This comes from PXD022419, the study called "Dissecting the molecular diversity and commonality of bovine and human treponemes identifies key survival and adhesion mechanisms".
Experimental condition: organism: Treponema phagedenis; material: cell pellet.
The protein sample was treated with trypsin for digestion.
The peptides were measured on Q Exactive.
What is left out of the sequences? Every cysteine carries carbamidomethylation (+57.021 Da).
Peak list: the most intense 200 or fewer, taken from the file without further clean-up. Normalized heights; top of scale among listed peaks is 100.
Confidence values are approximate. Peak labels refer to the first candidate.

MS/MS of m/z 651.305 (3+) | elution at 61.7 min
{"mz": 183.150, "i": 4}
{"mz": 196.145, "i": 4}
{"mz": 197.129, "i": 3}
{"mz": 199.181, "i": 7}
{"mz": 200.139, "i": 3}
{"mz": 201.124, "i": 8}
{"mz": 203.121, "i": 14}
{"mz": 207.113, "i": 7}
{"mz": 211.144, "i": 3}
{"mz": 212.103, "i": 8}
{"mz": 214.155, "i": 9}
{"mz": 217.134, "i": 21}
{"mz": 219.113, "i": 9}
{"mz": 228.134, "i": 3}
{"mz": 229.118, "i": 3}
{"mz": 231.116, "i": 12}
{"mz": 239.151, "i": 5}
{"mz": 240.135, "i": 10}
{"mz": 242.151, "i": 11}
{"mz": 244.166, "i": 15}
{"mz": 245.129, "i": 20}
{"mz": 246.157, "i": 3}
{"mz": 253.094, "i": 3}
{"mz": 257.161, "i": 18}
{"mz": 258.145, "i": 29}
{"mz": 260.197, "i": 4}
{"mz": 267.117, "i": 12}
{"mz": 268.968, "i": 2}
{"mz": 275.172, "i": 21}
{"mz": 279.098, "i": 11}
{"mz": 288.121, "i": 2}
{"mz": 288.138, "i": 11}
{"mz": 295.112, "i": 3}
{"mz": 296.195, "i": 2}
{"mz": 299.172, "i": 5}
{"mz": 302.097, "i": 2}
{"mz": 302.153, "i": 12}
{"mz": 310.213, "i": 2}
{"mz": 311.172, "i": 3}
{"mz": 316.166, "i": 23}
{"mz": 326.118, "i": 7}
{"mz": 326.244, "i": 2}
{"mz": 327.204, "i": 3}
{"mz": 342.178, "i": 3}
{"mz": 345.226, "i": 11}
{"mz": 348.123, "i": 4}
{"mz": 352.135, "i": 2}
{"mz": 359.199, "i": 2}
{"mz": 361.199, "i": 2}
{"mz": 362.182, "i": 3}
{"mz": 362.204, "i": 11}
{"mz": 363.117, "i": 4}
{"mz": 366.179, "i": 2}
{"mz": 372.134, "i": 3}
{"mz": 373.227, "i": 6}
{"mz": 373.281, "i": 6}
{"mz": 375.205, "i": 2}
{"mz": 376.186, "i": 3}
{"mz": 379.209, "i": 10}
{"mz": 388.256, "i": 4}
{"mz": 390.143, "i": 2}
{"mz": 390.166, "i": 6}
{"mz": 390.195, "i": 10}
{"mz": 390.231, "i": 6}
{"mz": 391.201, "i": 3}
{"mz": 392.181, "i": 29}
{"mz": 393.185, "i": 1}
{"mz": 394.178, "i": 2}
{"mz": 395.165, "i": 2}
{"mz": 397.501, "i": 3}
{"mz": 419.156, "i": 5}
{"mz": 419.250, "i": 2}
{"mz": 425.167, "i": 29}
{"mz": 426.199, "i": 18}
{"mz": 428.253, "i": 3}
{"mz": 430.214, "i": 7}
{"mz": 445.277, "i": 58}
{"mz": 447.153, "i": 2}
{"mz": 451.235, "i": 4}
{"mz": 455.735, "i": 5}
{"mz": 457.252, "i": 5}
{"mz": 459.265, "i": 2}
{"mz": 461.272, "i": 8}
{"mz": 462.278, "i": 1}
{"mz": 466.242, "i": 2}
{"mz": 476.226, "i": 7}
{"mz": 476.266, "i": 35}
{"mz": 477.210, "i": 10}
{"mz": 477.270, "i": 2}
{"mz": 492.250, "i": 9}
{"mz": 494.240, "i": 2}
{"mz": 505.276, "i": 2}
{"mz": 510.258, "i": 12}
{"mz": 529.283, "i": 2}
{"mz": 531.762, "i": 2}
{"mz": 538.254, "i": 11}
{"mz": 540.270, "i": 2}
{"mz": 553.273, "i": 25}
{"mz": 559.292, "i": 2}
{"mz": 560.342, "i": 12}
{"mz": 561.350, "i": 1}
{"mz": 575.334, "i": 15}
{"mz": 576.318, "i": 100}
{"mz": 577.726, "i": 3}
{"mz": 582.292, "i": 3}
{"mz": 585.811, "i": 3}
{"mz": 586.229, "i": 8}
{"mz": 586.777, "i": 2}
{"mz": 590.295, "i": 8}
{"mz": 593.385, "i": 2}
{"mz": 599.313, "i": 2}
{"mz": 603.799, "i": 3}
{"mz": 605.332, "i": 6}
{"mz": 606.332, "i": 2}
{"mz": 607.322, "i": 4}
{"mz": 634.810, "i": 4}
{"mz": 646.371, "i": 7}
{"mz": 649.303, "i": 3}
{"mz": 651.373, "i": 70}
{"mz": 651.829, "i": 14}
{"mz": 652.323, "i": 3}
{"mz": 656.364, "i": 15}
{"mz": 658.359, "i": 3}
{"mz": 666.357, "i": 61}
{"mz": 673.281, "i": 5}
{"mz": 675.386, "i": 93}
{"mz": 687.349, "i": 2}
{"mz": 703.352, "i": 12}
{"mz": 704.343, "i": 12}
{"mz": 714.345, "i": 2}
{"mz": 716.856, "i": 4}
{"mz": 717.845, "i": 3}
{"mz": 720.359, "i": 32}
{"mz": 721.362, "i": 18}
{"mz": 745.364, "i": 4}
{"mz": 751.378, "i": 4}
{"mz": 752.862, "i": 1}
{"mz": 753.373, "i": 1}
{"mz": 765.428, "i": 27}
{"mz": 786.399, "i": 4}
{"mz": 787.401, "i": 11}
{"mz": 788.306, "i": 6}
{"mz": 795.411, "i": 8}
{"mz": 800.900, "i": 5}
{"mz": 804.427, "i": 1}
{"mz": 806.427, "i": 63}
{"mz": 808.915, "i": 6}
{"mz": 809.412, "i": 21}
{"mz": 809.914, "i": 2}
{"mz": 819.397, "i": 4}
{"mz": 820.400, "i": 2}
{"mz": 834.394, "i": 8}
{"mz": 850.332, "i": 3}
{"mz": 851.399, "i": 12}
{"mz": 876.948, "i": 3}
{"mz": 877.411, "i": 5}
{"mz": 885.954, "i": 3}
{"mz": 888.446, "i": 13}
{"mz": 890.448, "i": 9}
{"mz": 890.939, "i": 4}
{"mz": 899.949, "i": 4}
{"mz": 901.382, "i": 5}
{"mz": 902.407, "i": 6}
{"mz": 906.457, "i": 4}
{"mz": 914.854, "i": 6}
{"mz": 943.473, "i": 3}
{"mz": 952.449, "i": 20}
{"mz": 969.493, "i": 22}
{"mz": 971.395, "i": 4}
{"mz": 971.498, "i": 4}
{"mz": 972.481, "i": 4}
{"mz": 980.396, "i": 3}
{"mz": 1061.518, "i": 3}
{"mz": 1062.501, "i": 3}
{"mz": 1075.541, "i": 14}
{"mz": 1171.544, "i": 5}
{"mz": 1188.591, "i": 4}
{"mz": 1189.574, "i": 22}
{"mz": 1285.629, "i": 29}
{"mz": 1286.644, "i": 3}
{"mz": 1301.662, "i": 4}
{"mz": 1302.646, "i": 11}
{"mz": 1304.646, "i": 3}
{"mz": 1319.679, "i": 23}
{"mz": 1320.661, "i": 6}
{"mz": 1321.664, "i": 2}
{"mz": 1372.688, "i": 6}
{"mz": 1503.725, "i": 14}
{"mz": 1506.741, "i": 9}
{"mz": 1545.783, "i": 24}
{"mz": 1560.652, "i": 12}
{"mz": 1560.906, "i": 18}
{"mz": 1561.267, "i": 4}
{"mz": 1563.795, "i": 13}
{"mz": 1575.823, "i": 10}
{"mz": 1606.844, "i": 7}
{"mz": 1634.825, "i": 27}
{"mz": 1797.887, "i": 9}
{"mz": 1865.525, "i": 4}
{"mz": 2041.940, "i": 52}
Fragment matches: 244.166 -> y2, 327.204 -> y3-64, 363.117 -> b3, 426.199 -> y7^2+, 428.253 -> y4-64, 492.250 -> y4, 605.332 -> y5, 606.332 -> y5 M+1, 656.364 -> y6-64, 673.281 -> b6, 720.359 -> y6, 786.399 -> y14-18^2+, 787.401 -> y7-64, 788.306 -> b7, 795.411 -> y14^2+, 851.399 -> y7, 888.446 -> y8-64, 901.382 -> b8, 952.449 -> y8
Peptide call: AMCPNVDLVTMDITM[Oxidation]PK, high
Formula: C81H138N20O27S4
Calculated mass: 1950.8923 Da
Intensity explained: 10%
Protein match: Chemotaxis protein CheY (cheY, A0A0B7GSC5)
Position in protein: 67-83
Precursor neutral mass: 1950.893 Da
Likely interfering peptide: QIHDLNKENNLPFAYMVMGIQK [z=4] - 242.151 -> b2, 275.172 -> y2, 379.209 -> b3, 388.256 -> y3, 445.277 -> y4, 576.318 -> y5, 607.322 -> b5, 675.386 -> y6, 721.362 -> b6, 806.427 -> y7, 969.493 -> y8, 1563.795 -> b13, 1634.825 -> b14, 1797.887 -> b15